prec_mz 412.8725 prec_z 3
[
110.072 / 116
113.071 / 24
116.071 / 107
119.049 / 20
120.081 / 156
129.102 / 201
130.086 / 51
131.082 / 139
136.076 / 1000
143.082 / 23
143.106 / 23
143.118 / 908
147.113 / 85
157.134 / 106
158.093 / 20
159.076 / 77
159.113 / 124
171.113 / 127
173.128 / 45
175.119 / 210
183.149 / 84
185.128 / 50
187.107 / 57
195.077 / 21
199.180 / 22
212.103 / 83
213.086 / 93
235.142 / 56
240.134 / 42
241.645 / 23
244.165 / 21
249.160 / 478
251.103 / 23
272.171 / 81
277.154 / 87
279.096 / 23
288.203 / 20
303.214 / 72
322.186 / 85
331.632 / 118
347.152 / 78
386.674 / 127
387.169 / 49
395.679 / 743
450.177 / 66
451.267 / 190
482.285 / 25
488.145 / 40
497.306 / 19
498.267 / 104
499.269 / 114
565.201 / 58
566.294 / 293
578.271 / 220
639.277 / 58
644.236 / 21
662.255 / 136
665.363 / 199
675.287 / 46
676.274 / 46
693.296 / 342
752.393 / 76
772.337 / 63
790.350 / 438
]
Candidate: AVYLPN[+0.9840]C[+57.0215]DRK
Assignment confidence: 99%
PTMs: deamidation on N6 and carbamidomethylation on C7; Elemental formula: C53H85N15O17S; Calculated monoisotopic mass: 1235.5969 Da; Error: -1.0 ppm; Matched intensity: 61%; Cleavages seen: 6 of 9; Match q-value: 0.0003; From protein: Insulin-like growth factor-binding protein 5 (IGFBP5, P24593); Organism: Homo sapiens
Identified fragments: 129.102 = y1-H2O, 130.086 = y1-NH3, 136.076 = imm Y, 143.118 = a2, 147.113 = y1, 171.113 = b2, 213.086 = int. PN[+0.9840], 249.160 = int. YL-CO, 277.154 = int. YL, 303.214 = y2, 347.152 = y5^2+, 386.674 = y6-H2O^2+, 387.169 = y6-NH3^2+, 395.679 = y6^2+, 488.145 = int. PN[+0.9840]C[+57.0215]D, 578.271 = y4, 675.287 = y5-H2O, 676.274 = y5-NH3, 693.296 = y5, 772.337 = y6-H2O, 790.350 = y6

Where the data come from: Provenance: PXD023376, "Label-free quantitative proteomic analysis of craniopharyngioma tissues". The sample under study is from Homo sapiens. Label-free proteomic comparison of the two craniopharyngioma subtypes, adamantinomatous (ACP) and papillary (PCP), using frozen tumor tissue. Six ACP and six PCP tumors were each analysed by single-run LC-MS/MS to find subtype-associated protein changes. Sample conditions: material: tumor tissue; clinical group: adamantinomatous craniopharyngioma. Digested with trypsin. The measurements used Q Exactive Plus as the mass spectrometer and HCD for fragmentation.